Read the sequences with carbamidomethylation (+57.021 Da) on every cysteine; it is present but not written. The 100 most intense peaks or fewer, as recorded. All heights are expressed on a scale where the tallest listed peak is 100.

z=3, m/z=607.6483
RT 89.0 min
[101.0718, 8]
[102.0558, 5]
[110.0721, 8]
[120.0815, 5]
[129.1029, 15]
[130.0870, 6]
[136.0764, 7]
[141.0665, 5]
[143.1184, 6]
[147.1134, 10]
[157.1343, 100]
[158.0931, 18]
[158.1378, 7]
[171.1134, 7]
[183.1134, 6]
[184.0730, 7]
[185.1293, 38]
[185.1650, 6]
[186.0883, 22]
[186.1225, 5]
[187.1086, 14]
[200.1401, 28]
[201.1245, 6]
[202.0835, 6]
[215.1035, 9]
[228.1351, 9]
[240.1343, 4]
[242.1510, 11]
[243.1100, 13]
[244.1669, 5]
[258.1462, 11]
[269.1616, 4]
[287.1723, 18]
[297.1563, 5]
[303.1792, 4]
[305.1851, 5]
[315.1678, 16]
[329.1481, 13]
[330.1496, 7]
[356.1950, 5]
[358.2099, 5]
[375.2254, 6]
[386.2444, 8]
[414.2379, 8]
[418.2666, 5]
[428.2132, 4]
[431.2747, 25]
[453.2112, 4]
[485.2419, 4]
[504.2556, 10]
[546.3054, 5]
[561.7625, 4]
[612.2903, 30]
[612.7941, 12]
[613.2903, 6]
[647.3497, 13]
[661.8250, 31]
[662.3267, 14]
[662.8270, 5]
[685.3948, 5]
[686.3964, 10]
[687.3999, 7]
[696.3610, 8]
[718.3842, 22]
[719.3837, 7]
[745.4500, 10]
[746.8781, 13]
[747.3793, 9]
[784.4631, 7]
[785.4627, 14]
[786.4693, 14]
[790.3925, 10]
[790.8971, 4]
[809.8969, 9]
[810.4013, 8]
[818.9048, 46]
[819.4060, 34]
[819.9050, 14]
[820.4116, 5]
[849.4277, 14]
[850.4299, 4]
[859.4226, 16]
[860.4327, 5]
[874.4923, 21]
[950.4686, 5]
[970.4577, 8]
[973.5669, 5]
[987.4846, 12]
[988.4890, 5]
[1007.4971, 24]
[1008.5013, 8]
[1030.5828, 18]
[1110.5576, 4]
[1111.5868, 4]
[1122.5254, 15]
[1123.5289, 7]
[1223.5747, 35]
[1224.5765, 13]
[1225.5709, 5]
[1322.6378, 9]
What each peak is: 101.0718 imm(Q); 129.1029 y1-H2O; 130.0870 y1-NH3; 143.1184 int LG-CO; 147.1134 y1; 157.1343 a2; 158.1378 a2 isotope; 171.1134 int LG; 183.1134 int VT-H2O; 184.0730 int GSG-H2O; 185.1293 b2; 201.1245 int VT; 202.0835 int GSG; 240.1343 int LGS-H2O; 242.1510 b3; 258.1462 int LGS; 315.1678 int LGSG; 431.2747 y3; 504.2556 y9²⁺; 546.3054 y4; 561.7625 y10²⁺; 612.2903 y11²⁺; 612.7941 y11²⁺ isotope; 613.2903 y11²⁺ 2nd isotope; 647.3497 y5; 661.8250 y12²⁺; 662.3267 y12²⁺ isotope; 662.8270 y12²⁺ 2nd isotope; 718.3842 y6; 719.3837 y6 isotope; 746.8781 y14²⁺; 747.3793 y14²⁺ isotope; 790.3925 y15²⁺; 790.8971 y15²⁺ isotope; 809.8969 y16-H2O²⁺; 810.4013 y16-H2O²⁺ isotope; 818.9048 y16²⁺; 819.4060 y16²⁺ isotope; 819.9050 y16²⁺ 2nd isotope; 820.4116 y16²⁺ 3rd isotope; 849.4277 y7; 850.4299 y7 isotope; 950.4686 y8; 1007.4971 y9; 1008.5013 y9 isotope; 1122.5254 y10; 1123.5289 y10 isotope; 1223.5747 y11; 1224.5765 y11 isotope; 1225.5709 y11 2nd isotope; 1322.6378 y12
Sequence: ALGSGLVTDGTMATDQRK
Assignment confidence: 99%
PTMs: none; Elemental formula: C74H129N23O28S; Theoretical neutral mass: 1819.9098 Da; Explained intensity: 63%; Bond coverage: 14 of 17; Observed mass: 1819.923 Da; Order not fixed by the main ion series: A1-L2, G5-L6, Q16-R17

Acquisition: This sample is of Homo sapiens origin. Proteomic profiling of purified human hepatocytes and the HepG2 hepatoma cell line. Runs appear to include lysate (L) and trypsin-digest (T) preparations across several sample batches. The sample: method: Q Exactive, LC-MS/MS. The data were collected using HCD fragmentation.